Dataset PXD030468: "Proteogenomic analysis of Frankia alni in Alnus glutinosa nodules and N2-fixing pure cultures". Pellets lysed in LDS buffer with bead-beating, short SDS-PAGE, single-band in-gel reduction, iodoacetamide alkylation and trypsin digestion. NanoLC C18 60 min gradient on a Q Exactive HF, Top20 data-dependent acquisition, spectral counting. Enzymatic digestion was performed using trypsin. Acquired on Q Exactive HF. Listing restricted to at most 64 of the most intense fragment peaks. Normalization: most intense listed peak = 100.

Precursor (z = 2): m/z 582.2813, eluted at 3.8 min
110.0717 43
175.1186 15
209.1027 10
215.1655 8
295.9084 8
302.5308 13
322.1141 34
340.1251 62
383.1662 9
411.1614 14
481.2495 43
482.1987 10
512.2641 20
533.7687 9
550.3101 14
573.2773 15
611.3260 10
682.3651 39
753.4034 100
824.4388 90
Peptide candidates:
  SDHAAAVHAER | 0.99
Modifications: none
Elemental formula: C47H74N18O17
Monoisotopic mass: 1162.5479 Da
Precursor error: +0.1 ppm
Observed mass: 1162.548 Da
Marked peaks: immonium H 110.07, y1 175.12, int HA 209.10, b3-H2O 322.11, b3 340.13, a4 383.17, b4 411.16, y9²⁺ 481.25, b5 482.20, y4 512.26, precursor-H2O²⁺ 573.28, y5 611.33, y6 682.37, y7 753.40, y8 824.44